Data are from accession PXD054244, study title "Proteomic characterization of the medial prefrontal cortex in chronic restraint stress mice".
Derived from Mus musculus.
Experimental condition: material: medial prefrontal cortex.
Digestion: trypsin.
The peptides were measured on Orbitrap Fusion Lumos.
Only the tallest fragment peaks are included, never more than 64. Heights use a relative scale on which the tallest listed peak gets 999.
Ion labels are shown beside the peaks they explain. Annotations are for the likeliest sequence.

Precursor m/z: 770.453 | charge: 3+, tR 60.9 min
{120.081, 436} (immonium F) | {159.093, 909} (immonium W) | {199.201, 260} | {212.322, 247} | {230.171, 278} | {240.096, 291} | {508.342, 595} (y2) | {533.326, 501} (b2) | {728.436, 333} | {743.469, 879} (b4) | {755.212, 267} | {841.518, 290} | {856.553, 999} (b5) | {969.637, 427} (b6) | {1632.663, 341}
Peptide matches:
* (+304.21)-EVPILIWFLEQEGK(+304.21): 90%
Theoretical neutral mass: 2308.3328 Da
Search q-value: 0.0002
Source protein: Endothelial cell-selective adhesion molecule (Esam, Q925F2)
Taxon: Mus musculus
Precursor neutral mass: 2308.337 Da
Residues whose order the peaks leave open: E1-V2, P3-I4, W7-E12, G13-K14